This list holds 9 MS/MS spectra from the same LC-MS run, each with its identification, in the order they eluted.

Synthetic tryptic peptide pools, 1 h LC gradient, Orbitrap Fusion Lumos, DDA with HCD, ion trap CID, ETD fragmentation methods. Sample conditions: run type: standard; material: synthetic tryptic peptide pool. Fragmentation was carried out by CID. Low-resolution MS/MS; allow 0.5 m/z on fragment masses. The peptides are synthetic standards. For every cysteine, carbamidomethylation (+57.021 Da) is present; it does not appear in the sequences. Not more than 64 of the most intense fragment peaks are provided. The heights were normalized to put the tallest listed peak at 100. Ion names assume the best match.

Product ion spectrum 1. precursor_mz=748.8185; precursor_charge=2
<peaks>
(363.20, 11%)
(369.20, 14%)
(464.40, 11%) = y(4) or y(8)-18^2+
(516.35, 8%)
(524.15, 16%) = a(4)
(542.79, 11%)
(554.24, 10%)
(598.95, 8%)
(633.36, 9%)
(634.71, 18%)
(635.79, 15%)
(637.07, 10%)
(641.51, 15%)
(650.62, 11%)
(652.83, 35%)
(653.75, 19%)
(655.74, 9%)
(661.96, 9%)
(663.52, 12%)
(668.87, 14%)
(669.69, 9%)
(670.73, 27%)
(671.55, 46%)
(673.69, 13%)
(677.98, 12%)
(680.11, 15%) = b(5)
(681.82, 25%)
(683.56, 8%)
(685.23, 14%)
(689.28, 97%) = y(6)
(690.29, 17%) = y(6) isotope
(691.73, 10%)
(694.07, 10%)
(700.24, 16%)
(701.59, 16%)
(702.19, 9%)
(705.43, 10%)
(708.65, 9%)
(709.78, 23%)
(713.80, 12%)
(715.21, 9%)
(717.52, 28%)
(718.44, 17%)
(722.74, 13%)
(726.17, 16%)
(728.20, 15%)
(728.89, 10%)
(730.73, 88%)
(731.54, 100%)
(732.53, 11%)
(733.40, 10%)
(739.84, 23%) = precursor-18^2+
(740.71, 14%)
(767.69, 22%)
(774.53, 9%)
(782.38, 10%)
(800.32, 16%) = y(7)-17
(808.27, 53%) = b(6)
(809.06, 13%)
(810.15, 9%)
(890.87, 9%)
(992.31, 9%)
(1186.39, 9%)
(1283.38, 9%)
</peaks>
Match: M(+15.99)M(+15.99)QEQQPQSTEK
Confidence: 85%
Mods: oxidation on M1 and oxidation on M2 | Calculated monoisotopic mass: 1495.6283 Da | Matched intensity: 21% | Residues the ladder does not order: M1-Q5, P7-K12

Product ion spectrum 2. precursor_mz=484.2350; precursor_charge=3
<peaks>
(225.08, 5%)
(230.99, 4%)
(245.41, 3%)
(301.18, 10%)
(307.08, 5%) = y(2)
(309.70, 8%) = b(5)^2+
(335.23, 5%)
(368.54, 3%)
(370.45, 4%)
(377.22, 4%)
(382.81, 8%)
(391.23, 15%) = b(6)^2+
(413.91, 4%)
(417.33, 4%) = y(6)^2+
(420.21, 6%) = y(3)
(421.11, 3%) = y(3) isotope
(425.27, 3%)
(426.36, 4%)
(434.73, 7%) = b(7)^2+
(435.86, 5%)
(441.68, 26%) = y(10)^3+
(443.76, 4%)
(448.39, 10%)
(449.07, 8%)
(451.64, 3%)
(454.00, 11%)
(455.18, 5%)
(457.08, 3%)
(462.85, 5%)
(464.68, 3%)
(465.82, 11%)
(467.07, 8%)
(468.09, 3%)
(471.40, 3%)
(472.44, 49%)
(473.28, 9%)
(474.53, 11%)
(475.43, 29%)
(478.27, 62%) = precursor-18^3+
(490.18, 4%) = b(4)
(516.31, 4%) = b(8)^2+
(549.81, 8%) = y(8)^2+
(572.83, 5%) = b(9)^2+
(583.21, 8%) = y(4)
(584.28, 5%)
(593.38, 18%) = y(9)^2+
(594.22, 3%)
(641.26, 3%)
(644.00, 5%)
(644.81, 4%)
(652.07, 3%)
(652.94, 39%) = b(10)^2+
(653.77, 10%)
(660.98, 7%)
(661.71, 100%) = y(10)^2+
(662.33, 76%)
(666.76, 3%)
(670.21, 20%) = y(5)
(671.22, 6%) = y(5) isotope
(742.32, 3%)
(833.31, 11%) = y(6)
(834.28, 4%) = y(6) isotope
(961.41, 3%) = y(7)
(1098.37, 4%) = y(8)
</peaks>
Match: KHSHQYSYLCK
Confidence: 99%
Mods: only the fixed ones | Calculated monoisotopic mass: 1449.6823 Da | Matched intensity: 51% | Residues the ladder does not order: none

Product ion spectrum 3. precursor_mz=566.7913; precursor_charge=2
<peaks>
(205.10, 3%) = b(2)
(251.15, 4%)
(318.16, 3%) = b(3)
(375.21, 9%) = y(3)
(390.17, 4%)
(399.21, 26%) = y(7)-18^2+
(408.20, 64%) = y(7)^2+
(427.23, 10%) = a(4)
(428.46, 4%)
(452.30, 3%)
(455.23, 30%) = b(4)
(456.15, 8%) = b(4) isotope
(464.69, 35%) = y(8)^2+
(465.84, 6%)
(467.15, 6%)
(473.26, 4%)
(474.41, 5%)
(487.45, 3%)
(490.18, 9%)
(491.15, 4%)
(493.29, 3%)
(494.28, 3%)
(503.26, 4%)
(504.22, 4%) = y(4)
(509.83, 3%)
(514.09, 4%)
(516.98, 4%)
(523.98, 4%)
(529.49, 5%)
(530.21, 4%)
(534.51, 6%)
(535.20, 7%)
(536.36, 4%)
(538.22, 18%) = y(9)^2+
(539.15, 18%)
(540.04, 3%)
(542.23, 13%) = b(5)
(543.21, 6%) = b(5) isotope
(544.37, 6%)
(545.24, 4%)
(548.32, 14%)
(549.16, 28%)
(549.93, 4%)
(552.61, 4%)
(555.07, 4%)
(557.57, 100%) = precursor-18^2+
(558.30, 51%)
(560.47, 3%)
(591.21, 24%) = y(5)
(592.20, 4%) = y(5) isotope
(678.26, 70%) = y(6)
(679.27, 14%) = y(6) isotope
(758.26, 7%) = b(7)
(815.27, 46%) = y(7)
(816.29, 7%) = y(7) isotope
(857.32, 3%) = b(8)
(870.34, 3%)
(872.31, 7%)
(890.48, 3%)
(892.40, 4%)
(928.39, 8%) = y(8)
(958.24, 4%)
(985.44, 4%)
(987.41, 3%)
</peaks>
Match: GFIHSSEVTR
Confidence: 99%
Mods: none | Calculated monoisotopic mass: 1131.5673 Da | Matched intensity: 66% | Residues the ladder does not order: T9-R10

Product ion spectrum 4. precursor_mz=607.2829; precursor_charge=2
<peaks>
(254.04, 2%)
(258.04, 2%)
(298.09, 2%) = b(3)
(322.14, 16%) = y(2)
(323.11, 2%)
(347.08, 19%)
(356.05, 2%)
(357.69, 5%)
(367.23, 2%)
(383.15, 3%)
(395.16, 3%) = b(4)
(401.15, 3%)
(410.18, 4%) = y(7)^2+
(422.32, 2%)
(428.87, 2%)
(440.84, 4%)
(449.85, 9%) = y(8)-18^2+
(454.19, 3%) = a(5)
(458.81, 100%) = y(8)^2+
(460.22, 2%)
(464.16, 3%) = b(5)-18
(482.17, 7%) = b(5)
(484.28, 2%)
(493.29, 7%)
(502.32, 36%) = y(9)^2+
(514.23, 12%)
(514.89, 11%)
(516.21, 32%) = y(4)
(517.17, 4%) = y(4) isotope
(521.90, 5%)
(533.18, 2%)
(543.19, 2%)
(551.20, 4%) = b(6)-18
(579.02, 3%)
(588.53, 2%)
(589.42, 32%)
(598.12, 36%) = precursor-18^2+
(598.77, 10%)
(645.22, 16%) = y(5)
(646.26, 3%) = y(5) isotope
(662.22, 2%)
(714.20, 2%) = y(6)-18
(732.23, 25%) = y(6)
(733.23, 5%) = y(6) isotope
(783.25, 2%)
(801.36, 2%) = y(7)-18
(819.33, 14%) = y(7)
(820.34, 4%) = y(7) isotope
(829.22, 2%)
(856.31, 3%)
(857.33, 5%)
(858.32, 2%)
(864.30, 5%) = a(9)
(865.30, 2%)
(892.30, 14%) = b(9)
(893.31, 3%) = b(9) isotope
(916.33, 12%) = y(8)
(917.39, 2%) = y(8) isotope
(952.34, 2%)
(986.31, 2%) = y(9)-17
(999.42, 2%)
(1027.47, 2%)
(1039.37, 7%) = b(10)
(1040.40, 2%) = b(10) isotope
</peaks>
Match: (-17.03)-QVSPSSEGHFR
Confidence: 99%
Mods: cyclisation to pyroglutamate on the N-terminus | Calculated monoisotopic mass: 1212.5523 Da | Matched intensity: 71% | Residues the ladder does not order: Q1-V2, G8-H9

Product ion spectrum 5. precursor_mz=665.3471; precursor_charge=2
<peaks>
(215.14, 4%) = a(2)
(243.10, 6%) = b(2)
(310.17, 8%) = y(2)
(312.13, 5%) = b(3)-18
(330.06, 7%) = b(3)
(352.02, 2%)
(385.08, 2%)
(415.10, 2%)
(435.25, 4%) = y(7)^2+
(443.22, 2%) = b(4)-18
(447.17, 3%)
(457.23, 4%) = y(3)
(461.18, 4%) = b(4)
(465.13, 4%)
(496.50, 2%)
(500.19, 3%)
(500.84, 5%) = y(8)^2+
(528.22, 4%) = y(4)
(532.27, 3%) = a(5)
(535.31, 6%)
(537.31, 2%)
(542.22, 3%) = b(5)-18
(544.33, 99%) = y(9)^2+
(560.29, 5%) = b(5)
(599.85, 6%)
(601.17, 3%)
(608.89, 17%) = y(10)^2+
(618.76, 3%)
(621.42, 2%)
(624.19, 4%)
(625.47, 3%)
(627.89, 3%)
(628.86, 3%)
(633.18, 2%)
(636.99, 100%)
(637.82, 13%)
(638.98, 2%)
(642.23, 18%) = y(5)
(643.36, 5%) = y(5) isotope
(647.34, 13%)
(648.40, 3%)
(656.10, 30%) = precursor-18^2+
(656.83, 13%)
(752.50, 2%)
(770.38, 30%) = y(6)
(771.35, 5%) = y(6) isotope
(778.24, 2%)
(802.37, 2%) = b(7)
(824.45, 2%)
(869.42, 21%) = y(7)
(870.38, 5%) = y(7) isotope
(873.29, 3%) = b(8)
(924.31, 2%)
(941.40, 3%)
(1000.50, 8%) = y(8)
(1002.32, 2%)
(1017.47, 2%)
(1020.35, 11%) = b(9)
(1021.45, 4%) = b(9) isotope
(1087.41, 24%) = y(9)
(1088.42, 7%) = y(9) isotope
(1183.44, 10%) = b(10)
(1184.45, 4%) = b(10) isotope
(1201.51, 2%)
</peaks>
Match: LESMVKNAFYK
Confidence: 99%
Mods: none | Calculated monoisotopic mass: 1328.6799 Da | Matched intensity: 63% | Residues the ladder does not order: none

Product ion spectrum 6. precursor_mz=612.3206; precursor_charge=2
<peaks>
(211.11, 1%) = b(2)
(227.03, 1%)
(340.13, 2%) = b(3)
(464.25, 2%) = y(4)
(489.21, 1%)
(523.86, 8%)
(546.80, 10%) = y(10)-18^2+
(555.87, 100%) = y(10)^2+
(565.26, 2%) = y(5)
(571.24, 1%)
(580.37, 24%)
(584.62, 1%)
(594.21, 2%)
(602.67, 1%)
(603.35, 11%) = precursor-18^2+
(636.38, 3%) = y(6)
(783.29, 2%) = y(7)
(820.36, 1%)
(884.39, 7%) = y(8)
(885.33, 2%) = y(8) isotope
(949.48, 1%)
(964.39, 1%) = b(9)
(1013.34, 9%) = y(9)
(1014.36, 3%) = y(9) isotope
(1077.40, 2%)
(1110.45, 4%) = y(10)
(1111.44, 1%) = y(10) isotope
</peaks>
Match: IPETM(+15.99)ATFGLK
Confidence: 99%
Mods: oxidation on M5 | Calculated monoisotopic mass: 1222.6268 Da | Matched intensity: 78% | Residues the ladder does not order: F8-G9, L10-K11

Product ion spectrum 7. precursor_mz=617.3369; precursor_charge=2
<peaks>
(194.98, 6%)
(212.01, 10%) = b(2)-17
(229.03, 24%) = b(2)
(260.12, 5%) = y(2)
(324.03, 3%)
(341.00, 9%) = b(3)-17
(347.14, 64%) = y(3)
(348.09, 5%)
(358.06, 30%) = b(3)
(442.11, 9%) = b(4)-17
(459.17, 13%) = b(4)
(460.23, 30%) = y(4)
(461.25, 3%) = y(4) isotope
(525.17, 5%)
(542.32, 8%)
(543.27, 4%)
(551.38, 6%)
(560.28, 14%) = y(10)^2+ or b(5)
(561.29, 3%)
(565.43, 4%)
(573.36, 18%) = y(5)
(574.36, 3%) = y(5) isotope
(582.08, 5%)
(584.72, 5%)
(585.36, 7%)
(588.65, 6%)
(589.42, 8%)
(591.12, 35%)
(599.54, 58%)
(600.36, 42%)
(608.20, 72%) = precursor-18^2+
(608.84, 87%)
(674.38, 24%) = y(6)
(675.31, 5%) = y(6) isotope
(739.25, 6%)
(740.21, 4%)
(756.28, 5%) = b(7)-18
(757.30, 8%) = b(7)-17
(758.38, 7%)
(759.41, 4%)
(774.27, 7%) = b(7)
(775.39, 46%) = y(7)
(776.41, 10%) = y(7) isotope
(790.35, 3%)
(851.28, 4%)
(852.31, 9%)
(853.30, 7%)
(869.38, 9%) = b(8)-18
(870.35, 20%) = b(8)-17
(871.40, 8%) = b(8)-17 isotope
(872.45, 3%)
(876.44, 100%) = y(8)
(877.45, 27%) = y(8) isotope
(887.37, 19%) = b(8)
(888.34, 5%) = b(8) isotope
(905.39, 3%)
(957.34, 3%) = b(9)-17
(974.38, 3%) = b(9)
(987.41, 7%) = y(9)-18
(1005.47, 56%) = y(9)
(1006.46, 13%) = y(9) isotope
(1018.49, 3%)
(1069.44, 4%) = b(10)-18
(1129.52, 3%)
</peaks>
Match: NNETTTLISLK
Confidence: 99%
Mods: none | Calculated monoisotopic mass: 1232.6612 Da | Matched intensity: 66% | Residues the ladder does not order: L10-K11

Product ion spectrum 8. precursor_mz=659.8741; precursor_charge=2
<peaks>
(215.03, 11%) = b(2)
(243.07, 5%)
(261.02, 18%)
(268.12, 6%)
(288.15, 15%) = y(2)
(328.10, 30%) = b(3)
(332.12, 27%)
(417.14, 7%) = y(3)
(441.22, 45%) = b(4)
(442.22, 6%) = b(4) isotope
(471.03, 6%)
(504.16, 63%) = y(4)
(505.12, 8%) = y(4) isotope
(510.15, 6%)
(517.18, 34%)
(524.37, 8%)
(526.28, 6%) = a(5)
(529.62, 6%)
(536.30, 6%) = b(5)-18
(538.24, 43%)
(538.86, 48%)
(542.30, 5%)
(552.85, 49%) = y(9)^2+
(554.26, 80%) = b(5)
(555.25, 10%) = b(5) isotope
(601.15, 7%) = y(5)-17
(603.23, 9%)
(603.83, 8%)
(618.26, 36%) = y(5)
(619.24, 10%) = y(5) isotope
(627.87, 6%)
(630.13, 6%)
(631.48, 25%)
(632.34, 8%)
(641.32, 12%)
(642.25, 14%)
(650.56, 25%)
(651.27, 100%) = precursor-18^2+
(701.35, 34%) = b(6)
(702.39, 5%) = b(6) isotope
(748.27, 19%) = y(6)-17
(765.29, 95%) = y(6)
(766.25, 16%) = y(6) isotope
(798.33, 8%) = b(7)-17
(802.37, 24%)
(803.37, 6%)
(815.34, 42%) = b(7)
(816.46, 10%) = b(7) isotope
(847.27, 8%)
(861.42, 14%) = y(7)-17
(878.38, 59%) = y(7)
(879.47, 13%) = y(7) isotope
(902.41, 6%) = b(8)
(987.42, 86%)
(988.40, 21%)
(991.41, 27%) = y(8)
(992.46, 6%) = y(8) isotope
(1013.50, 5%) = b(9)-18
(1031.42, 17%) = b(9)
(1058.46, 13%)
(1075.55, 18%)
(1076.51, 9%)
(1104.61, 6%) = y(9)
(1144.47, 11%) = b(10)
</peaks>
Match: DVLLLFNSELR
Confidence: 99%
Mods: none | Calculated monoisotopic mass: 1317.7293 Da | Matched intensity: 63% | Residues the ladder does not order: D1-V2

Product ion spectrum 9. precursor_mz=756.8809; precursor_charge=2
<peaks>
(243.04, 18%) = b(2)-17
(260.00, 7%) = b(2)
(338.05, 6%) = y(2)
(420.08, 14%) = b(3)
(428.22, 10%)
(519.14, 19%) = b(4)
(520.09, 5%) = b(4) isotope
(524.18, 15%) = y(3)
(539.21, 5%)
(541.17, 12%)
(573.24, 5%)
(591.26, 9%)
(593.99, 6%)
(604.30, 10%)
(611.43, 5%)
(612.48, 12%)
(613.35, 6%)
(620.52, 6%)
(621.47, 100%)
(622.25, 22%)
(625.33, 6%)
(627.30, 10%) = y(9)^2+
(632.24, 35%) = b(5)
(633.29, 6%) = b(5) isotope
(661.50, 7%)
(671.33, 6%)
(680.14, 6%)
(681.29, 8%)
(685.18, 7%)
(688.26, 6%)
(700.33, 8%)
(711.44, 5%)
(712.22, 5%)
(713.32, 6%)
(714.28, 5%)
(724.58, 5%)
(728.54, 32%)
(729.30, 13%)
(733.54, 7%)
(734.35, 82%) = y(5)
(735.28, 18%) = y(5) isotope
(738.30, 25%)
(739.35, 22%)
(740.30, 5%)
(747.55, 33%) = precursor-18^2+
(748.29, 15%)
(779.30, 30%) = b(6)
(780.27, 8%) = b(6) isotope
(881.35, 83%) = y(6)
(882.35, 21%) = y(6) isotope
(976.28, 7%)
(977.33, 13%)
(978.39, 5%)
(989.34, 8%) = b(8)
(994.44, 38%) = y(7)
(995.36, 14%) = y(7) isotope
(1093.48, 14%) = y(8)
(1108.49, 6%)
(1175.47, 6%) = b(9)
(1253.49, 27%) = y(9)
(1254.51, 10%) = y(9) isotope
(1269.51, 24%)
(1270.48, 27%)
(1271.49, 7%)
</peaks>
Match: CVCVLFPIWYR
Confidence: 99%
Mods: only the fixed ones | Calculated monoisotopic mass: 1511.7417 Da | Matched intensity: 51% | Residues the ladder does not order: C1-V2, P7-I8, Y10-R11